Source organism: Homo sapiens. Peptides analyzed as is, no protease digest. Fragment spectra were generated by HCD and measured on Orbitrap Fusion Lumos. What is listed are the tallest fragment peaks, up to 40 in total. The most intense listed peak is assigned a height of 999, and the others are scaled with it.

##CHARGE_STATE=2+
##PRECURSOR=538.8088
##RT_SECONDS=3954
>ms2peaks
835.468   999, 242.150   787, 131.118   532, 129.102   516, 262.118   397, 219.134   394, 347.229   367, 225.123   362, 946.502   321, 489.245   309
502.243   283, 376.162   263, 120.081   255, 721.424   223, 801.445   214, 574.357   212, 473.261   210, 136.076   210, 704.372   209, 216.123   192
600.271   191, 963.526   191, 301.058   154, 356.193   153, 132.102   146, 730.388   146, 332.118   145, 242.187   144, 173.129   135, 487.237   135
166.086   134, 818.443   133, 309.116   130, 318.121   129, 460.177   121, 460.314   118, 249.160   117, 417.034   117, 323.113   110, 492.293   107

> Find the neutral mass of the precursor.
The calculation (m/z − 1.00728) × 2 returns 1075.603 Da.

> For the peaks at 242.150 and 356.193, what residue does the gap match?
Between the peaks lies a gap of 114.043, matching asparagine (N), for which the residue mass is 114.043.

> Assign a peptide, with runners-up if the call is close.
LQNFNLKSL [very high, 99%]

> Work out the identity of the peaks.
120.081 [F immonium] | 132.102 [y1] | 219.134 [y2] | 225.123 [b2-NH3] | 242.150 [b2] | 242.187 [LK internal] | 262.118 [NF internal] | 347.229 [y3] | 356.193 [b3] | 376.162 [NFN internal] | 460.314 [y4] | 473.261 [b8(2+)] | 489.245 [NFNL internal] | 574.357 [y5] | 721.424 [y6] | 730.388 [b6] | 818.443 [y7-NH3] | 835.468 [y7] | 946.502 [y8-NH3] | 963.526 [y8]

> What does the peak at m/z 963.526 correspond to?
Ion y8 is the peak at m/z 963.526: the last 8 residues (QNFNLKSL), charge 1+.